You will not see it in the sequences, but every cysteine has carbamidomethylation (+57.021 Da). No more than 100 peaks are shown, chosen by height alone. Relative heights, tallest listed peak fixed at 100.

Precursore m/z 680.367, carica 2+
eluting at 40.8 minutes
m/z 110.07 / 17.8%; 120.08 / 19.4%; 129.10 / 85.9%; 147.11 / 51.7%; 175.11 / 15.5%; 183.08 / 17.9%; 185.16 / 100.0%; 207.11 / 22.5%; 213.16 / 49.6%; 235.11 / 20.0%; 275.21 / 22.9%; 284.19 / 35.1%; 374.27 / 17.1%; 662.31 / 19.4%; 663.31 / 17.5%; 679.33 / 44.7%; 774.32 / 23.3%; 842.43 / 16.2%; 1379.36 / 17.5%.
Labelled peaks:
mz,ion
147.11,y1
275.21,y2
374.27,y3
842.43,y7
213.16,b2
284.19,b3
129.10,y1-H2O
185.16,a2
207.11,int(AY-CO)
235.11,int(AY)
110.07,imm. H
Peptide candidates:
#1 VIAAYHTDDVKK: 99%
Modified residues: none | Bonds covered: 6 of 11 | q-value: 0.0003 | Protein: Lipoprotein (SPD_0151, A0A0H2ZPC6) | Protein's organism: Streptococcus pneumoniae | Neutral mass: 1358.719 Da | Order not fixed by the main ion series: V1-I2, A4-Y5, H6-D9

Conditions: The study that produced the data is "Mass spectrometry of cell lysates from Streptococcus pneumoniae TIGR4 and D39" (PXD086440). Organisms in this study: Streptococcus pneumoniae TIGR4 and Streptococcus pneumoniae D39. Experimental condition: strain: TIGR4; genotype: wild type; material: cell lysate; extract: size-exclusion fractions 4-5, >10 kDa, SDS-PAGE band. Digestion of the proteins employed trypsin. These spectra were measured on Q Exactive HF.